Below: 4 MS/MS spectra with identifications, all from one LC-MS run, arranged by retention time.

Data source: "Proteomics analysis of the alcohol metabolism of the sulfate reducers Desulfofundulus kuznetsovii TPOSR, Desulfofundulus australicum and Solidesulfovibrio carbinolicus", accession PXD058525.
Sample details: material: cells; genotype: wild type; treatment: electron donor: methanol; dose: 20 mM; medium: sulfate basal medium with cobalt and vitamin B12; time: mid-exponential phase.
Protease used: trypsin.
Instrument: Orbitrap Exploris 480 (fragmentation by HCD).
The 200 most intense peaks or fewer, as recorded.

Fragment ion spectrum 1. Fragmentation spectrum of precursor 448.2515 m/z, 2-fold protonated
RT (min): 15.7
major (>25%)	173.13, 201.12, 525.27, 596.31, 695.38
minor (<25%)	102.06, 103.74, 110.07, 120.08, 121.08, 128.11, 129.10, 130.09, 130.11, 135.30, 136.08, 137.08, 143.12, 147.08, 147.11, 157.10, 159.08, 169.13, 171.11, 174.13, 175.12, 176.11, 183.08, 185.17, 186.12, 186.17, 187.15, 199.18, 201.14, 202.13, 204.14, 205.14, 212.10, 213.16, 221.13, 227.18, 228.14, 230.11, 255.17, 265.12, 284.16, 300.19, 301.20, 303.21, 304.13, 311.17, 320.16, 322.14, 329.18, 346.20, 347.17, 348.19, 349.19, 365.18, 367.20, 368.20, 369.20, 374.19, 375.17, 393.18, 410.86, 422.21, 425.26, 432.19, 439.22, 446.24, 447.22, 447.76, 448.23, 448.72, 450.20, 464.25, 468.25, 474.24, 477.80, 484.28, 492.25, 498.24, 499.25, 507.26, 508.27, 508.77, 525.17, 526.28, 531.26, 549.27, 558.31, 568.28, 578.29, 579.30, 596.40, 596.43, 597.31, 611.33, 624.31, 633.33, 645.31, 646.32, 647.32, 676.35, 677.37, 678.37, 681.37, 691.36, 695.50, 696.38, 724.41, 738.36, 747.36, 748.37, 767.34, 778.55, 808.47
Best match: SLVAGTYGK [99%]
Modifications: none; Precursor error: +8.2 ppm; Bonds covered: 8 of 8; Order not shown by the fragments: none
Peak labels: 147.11 (y(1)+ +K), 204.14 (y(2)+ +G), 367.20 (y(3)+ +Y), 468.25 (y(4)+ +T), 525.27 (y(5)+ +G), 596.31 (y(6)+ +A), 695.38 (y(7)+ +V), 348.19 (y(7)++), 808.47 (y(8)+ +L), 201.12 (b(2)+ +SL), 300.19 (b(3)+ +V), 129.10 (y(1)-H2O+), 130.09 (y(1)-NH3+), 186.12 (y(2)-H2O+), 507.26 (y(5)-H2O+), 578.29 (y(6)-H2O+), 677.37 (y(7)-H2O+), 173.13 (a(2)+), 143.12 (internal-VA-CO), 159.08 (internal-GT), 171.11 (internal-VA), 185.17 (internal-LV-CO), 212.10 (internal-AGT-H2O), 213.16 (internal-LV), 228.14 (internal-VAG), 230.11 (internal-AGT), 265.12 (internal-TY), 304.13 (internal-GTY-H2O), 322.14 (internal-GTY), 329.18 (internal-VAGT), 393.18 (internal-AGTY), 136.08 (immonium Y), 130.11 (y(1)-H2O+ isotope), 137.08 (immonium Y isotope), 174.13 (a(2)+ isotope), 186.17 (internal-LV-CO isotope), 202.13 (b(2)+ isotope), 205.14 (y(2)+ isotope), 301.20 (b(3)+ isotope), 368.20 (y(3)+ isotope), 526.28 (y(5)+ isotope), 597.31 (y(6)+ isotope), 678.37 (y(7)-H2O+ isotope), 696.38 (y(7)+ isotope)

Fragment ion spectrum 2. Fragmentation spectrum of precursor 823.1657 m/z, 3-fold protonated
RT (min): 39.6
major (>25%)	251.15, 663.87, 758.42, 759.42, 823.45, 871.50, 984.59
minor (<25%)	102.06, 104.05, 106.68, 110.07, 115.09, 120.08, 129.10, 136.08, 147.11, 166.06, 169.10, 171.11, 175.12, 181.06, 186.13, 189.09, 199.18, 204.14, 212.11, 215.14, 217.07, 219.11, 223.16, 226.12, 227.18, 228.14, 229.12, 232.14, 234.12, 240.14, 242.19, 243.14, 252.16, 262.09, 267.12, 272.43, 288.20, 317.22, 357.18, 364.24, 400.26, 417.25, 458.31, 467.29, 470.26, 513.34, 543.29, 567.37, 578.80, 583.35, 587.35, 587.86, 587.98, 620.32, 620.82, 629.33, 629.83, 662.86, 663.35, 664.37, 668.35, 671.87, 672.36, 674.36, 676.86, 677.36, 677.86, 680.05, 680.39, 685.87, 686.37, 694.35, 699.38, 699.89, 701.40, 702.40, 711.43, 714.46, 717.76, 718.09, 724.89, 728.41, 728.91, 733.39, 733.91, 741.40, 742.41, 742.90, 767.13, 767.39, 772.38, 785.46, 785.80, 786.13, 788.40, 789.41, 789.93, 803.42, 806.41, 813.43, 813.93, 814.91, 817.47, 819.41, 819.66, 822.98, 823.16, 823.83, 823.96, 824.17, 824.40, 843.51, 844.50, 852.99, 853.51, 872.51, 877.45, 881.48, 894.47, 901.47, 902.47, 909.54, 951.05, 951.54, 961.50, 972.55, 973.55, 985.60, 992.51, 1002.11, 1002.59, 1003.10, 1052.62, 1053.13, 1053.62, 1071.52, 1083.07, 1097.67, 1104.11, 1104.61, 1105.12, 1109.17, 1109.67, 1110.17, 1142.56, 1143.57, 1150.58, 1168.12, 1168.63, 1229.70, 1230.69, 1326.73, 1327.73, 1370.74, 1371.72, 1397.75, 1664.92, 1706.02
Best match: IHLTGKLPGWATGKDVILHLLGK [90%]
Modifications: none; Precursor error: +11.3 ppm; Bonds covered: 9 of 22; Order not shown by the fragments: I1-H2, G5-K6, P8-L18, H19-L20
Peak labels: 147.11 (y(1)+ +K), 204.14 (y(2)+ +G), 317.22 (y(3)+ +L), 567.37 (y(5)+ +HL), 852.99 (y(16)++), 909.54 (y(17)++ +L), 1002.11 (y(19)++ +GK), 1052.62 (y(20)++ +T), 1109.17 (y(21)++ +L), 251.15 (b(2)+ +IH), 364.24 (b(3)+ +L), 951.05 (b(18)++), 129.10 (y(1)-H2O+), 186.13 (y(2)-H2O+), 844.50 (y(16)-NH3++), 843.51 (b(8)-NH3+), 223.16 (a(2)+), 817.47 (prec-NH3+++), 823.16 (prec+++), 110.07 (immonium H), 252.16 (b(2)+ isotope), 1109.67 (y(21)++ isotope)

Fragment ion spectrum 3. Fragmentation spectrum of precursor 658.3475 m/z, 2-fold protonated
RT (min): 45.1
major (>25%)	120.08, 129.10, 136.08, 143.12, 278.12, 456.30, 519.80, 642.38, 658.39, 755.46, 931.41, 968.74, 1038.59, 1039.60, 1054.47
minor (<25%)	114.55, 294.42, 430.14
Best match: YNPWIWPLAR [90%]
Modifications: none; Precursor error: -5.2 ppm; Bonds covered: 4 of 9; Order not shown by the fragments: Y1-N2, P3-W4, P7-R10
Peak labels: 456.30 (y(4)+), 642.38 (y(5)+ +W), 755.46 (y(6)+ +I), 1038.59 (y(8)+ +PW), 519.80 (y(8)++), 278.12 (b(2)+ +YN), 136.08 (immonium Y), 1039.60 (y(8)+ isotope)

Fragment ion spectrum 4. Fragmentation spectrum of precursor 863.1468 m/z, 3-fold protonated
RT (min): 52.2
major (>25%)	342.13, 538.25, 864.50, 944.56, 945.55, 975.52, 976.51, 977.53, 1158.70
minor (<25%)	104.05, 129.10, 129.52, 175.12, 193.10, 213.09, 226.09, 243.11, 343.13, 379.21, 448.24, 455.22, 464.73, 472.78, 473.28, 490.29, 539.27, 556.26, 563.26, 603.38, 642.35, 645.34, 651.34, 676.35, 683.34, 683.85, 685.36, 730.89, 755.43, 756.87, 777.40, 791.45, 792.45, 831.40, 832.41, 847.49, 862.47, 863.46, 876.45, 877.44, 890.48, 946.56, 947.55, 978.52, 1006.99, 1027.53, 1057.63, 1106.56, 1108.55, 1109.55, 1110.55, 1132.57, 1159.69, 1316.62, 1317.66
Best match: GYIDKGELVPDEITIPMILETLK [90%]
Modifications: none; Precursor error: +12.3 ppm; Bonds covered: 10 of 22; Order not shown by the fragments: G1-G6, E7-L8, P10-E12, M17-I18, E20-K23
Peak labels: 490.29 (y(4)+), 603.38 (y(5)+ +L), 847.49 (y(7)+ +MI), 944.56 (y(8)+ +P), 472.78 (y(8)++), 1057.63 (y(9)+ +I), 1158.70 (y(10)+ +T), 977.53 (y(17)++), 876.45 (b(8)+), 975.52 (b(9)+ +V), 1316.62 (b(12)+ +PDE), 129.10 (y(1)-H2O+), 756.87 (b(14)-H2O++), 193.10 (a(2)+), 213.09 (internal-PD), 342.13 (internal-PDE), 455.22 (internal-PDEI), 685.36 (internal-PMILET), 104.05 (immonium M), 343.13 (internal-PDE isotope), 473.28 (y(8)++ isotope), 945.55 (y(8)+ isotope), 946.56 (y(8)+ 2nd isotope), 1159.69 (y(10)+ isotope)
Probably mixed in: EFDRPSVPVLNDLESLTLDMAAR/3 at m/z 863.44, with 175.12 (y(1)+), 448.24 (y(4)+), 777.40 (y(7)+), 831.40 (b(7)+), 890.48 (y(8)+), 1027.53 (b(9)+), 1106.56 (y(10)+)